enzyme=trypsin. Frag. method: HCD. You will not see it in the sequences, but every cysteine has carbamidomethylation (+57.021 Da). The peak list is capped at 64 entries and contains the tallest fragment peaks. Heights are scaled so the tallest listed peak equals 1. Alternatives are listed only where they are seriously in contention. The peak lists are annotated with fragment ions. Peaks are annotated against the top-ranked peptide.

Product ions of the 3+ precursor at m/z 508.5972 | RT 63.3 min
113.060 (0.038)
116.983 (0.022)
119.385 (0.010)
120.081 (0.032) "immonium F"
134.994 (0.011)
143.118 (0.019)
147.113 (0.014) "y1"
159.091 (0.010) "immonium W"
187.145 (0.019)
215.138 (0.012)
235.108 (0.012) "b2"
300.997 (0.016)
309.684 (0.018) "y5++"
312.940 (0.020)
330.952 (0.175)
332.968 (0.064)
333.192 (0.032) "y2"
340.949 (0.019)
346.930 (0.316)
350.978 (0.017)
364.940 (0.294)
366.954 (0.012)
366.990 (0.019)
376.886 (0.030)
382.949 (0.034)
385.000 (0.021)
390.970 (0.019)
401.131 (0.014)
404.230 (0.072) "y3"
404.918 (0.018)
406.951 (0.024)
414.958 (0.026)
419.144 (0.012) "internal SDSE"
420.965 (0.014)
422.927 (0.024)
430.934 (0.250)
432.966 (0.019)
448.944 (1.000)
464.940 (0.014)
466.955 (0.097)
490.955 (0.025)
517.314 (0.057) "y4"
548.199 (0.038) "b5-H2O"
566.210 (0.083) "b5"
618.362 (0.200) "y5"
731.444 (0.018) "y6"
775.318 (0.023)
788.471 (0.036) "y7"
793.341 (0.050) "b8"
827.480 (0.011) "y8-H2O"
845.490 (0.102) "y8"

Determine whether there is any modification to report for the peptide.
No, there is none to report.

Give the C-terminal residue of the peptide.
K = lysine.

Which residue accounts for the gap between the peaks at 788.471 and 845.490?
Delta = 57.019; match: glycine (G) (residue mass 57.021).

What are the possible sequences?
FSDSEIGGITIAWK - high, 99%

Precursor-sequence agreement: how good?
The computed m/z is 508.5962; the error is therefore +2.0 ppm.